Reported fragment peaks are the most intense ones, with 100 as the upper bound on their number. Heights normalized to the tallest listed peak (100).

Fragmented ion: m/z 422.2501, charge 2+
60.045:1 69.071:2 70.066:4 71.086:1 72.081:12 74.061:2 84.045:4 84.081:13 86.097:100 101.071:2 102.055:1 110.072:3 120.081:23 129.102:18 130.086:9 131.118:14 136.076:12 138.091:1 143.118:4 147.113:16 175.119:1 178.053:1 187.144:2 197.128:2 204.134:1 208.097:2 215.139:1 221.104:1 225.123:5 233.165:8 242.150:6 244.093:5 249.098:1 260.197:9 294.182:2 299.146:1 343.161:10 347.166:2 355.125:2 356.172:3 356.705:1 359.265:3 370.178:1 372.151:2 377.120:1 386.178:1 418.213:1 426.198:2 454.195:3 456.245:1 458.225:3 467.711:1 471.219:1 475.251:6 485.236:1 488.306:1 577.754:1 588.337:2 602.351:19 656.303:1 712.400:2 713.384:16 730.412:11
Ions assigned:
147.113 y1 +K
260.197 y2 +L
359.265 y3 +V
488.306 y4 +E
602.351 y5 +N
730.412 y6 +Q
242.150 b2 +LQ
485.236 b4 +NE
129.102 y1-H2O
130.086 y1-NH3
712.400 y6-H2O
713.384 y6-NH3
356.705 y6-H2O++
225.123 b2-NH3
244.093 int(NE)
343.161 int(NEV)
372.151 int(QNE)
456.245 int(NEVL)
471.219 int(QNEV)
72.081 Imm-V
84.045 Imm-E-H2O
84.081 Imm-K-NH3
86.097 Imm-L/I
101.071 Imm-Q
102.055 Imm-E
Call: LQNEVLK (confidence 99%)
Modified residues: none
Elemental formula: C37H66N10O12
Precursor mass error: -0.6 ppm
Bond coverage: 6 of 6
Precursor neutral mass: 842.486 Da
Order taken from the database: none

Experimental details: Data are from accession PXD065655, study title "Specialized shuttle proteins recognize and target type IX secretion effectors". Taxonomy: Flavobacterium johnsoniae. Sample details: strain: CJ1827 (streptomycin-resistant derivative of ATCC 17061); material: cell lysate; medium: Casitone Yeast Extract (CYE); extract: anti-GFP co-immunoprecipitation after DSSO cross-linking. Proteins were digested with trypsin. Acquisition instrument: Q Exactive Plus. These are deconvoluted peaks, so an ion of higher charge, the precursor included, can appear at its 1+ m/z.